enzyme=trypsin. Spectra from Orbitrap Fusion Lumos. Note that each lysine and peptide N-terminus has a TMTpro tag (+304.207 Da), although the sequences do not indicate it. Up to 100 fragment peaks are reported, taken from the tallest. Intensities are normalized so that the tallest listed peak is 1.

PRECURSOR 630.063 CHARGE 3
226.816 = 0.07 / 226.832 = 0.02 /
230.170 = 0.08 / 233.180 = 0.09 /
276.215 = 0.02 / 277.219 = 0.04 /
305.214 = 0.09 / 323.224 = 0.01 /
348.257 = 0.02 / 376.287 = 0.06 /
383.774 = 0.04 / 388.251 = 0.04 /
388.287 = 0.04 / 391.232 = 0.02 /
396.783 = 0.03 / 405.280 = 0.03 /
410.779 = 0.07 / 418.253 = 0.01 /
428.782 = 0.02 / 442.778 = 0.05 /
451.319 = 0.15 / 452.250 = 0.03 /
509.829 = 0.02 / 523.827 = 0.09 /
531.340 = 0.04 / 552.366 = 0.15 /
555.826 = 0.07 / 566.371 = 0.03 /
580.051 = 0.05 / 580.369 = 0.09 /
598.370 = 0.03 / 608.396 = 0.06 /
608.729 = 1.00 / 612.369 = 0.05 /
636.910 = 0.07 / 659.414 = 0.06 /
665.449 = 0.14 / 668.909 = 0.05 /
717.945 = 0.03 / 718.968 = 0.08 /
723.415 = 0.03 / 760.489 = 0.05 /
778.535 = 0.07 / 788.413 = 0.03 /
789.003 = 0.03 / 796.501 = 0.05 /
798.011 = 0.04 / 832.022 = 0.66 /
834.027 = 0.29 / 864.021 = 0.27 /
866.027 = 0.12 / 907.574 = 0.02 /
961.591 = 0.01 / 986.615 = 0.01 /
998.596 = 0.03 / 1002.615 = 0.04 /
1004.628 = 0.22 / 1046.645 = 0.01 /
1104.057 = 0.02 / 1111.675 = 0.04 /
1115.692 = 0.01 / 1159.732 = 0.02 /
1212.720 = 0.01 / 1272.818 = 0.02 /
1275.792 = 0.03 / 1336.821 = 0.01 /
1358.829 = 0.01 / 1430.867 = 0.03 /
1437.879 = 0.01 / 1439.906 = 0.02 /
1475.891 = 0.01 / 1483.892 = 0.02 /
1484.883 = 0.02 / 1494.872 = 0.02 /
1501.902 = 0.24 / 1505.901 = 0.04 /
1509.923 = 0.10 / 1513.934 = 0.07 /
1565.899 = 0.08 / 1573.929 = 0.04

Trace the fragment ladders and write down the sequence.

The precursor at m/z 630.063, charge 3+, has a neutral mass of 1887.167 Da.

y series | from C-terminus | start H2O + H+ (19.018):
y1 451.319: +432.301 = K(+304.21)
y2 552.366: +101.047 = T
y3 665.449: +113.083 = L/I
y4 778.535: +113.086 = L/I
y5 907.574: +129.039 = E
y6 1004.628: +97.054 = P
What remains between the final y ion and the whole peptide (MH+)? 883.55 = a gap (could be K(+304.21) + M(+15.99), after taking off the terminal +304.21, in either order)

b ions read from the N-terminal end; the starting point is a proton (1.007):
b1 452.250: +451.243 = M(+15.99) with the terminal +304.21
b(n) 1336.821: +884.571 = an unread stretch
The gap from the last b ion to the whole peptide (MH+, less water) is 533.34, which corresponds to a gap (could be K(+304.21) + T, in either order)

Given the precursor mass, the b ion at 452.250 and the y ion at 1004.628 break bonds that are 432.30 apart: K(+304.21)

It matches M[+15.9949]KPEILTK, which is 1887.168 Da by calculation. Telling L from I takes more than these masses.

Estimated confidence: 0.99
Peak identities: [(305.214, "tag ion"), (442.778, "b2^2"), (451.319, "y1"), (452.250, "b1"), (552.366, "y2"), (555.826, "b4^2"), (608.729, "parent-CH4SO^3"), (612.369, "b5^2"), (665.449, "y3"), (668.909, "b6^2"), (718.968, "y7^2"), (778.535, "y4"), (907.574, "y5"), (986.615, "y6-H2O"), (1004.628, "y6"), (1046.645, "b4-CH4SO"), (1159.732, "b5-CH4SO"), (1272.818, "b6-CH4SO"), (1336.821, "b6")]